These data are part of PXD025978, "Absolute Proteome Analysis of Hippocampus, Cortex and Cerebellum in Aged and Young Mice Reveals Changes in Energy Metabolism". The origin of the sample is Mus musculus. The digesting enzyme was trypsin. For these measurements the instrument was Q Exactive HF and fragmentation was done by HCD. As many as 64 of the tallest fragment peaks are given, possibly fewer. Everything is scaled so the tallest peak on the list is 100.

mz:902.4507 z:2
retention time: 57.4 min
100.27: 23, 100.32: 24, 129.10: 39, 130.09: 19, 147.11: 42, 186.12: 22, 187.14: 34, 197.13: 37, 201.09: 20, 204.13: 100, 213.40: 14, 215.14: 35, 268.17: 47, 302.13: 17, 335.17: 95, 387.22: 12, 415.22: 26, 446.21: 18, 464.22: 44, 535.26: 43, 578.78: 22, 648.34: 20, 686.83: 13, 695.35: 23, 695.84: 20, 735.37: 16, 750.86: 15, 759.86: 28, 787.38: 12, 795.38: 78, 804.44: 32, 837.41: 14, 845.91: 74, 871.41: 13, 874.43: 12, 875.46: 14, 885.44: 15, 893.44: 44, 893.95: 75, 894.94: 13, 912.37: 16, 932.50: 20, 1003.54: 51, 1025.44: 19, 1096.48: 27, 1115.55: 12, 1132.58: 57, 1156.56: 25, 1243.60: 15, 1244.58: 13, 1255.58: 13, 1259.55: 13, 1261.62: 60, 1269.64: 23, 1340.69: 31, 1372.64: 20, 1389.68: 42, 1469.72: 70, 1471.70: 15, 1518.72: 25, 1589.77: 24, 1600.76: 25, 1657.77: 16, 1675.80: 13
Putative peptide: ITAEQEEAQRIAEMGK, probability 99%
Elemental formula: C74H126N22O28S
Precursor error: +2.0 ppm
Matched intensity: 84%
Cleavages seen: 15 of 15
Stretches of unproven order: none
Peak assignments:
y1-18: 129.10
y1-17: 130.09
y1: 147.11
y2-18: 186.12
a2: 187.14
b2-18: 197.13
internal AE: 201.09
y2: 204.13
b2: 215.14
b3-18: 268.17
internal TAE: 302.13
y3: 335.17
a4: 387.22
b4: 415.22
y4-18: 446.21
y4: 464.22
y5: 535.26
b10^2+: 578.78
y6: 648.34
y12-17^2+: 686.83
y12^2+: 695.35
b13^2+: 735.37
y13-18^2+: 750.86
y13^2+: 759.86
y14^2+: 795.38
y7: 804.44
y15^2+: 845.91
prec-18^2+: 893.44
prec-18^2+ isotope: 893.95
y8: 932.50
y9: 1003.54
y10-17: 1115.55
y10: 1132.58
b10: 1156.56
y11-18: 1243.60
y11: 1261.62
b11: 1269.64
b12: 1340.69
y12-17: 1372.64
y12: 1389.68
b13: 1469.72
y13: 1518.72
y14: 1589.77
b14: 1600.76
b15: 1657.77